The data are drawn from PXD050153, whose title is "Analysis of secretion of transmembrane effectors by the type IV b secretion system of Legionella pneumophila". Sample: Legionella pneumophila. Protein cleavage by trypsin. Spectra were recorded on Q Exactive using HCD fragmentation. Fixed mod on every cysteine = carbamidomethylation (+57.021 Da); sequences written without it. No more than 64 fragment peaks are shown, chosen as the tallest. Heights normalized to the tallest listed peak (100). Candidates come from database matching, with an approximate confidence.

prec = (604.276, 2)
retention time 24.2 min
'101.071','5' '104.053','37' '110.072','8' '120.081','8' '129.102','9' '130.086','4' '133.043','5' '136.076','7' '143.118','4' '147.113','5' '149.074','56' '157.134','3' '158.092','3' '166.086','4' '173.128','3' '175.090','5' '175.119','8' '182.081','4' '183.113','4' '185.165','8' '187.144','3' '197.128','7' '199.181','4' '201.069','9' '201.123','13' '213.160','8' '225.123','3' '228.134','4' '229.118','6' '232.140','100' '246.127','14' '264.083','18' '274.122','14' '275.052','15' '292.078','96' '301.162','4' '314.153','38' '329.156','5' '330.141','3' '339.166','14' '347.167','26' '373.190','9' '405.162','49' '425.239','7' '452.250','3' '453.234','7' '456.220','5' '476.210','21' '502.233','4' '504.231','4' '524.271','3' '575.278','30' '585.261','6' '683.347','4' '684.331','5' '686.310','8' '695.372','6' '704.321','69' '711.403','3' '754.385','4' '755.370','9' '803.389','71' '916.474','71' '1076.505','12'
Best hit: MCLVEVEN[Deamidated]GR
Conf.: 0.99
Formula: C48H82N14O18S2 | Explained intensity: 71% | Bond coverage: 9 of 9 | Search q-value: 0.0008 | Precursor neutral mass: 1206.537 Da | Order not shown by the fragments: none
Assigned peaks: 232.140 -> y2, 292.078 -> b2, 916.474 -> y8, 803.389 -> y7, 704.321 -> y6, 405.162 -> b3, 104.053 -> imm. M, 575.278 -> y5, 347.167 -> y3, 476.210 -> y4, 264.083 -> a2, 246.127 -> internal CL-CO, 274.122 -> internal CL, 201.123 -> internal VE-CO, 1076.505 -> y9, 373.190 -> internal CLV, 185.165 -> internal LV-CO, 175.119 -> y1, 686.310 -> y6-H2O, 213.160 -> internal LV, 229.118 -> internal VE, 329.156 -> y3-H2O, 133.043 -> imm. C(cam), 504.231 -> b4, 502.233 -> internal CLVE, 158.092 -> y1-NH3, 330.141 -> y3-NH3